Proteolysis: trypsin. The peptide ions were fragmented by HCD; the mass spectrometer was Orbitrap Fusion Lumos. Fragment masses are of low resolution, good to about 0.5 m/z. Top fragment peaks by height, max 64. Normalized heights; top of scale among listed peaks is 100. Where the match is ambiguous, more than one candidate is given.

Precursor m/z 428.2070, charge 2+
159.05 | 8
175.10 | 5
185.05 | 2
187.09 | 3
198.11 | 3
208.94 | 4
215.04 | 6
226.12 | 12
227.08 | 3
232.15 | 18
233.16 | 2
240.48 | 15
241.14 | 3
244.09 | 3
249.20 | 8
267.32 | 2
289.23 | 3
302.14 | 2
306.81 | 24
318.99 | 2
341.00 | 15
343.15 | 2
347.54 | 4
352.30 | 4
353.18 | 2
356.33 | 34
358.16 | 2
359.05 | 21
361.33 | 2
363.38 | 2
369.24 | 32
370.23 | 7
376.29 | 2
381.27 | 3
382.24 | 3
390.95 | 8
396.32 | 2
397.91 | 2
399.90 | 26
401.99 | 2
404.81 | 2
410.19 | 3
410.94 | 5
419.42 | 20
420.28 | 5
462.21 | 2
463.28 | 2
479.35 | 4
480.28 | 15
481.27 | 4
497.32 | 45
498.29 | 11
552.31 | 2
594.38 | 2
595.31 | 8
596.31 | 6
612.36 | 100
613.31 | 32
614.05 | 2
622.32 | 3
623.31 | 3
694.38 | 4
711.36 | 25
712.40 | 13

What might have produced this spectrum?
GSVDQHGR
Estimated probability: 99%
Alternatives: -

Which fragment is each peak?
175.10 y1; 226.12 b3-H2O; 232.15 y2; 244.09 b3; 306.81 y5(2+); 356.33 y6(2+); 359.05 b4; 369.24 y3; 370.23 y3 iso1; 399.90 y7(2+); 419.42 prec-H2O(2+); 480.28 y4-NH3; 481.27 y4-NH3 iso1; 497.32 y4; 498.29 y4 iso1; 594.38 y5-H2O; 595.31 y5-NH3; 612.36 y5; 613.31 y5 iso1; 694.38 y6-NH3; 711.36 y6; 712.40 y6 iso1

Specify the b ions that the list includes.
b3 and b4.

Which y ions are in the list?
y1, y2, y3, y4, y5, y6 and y7.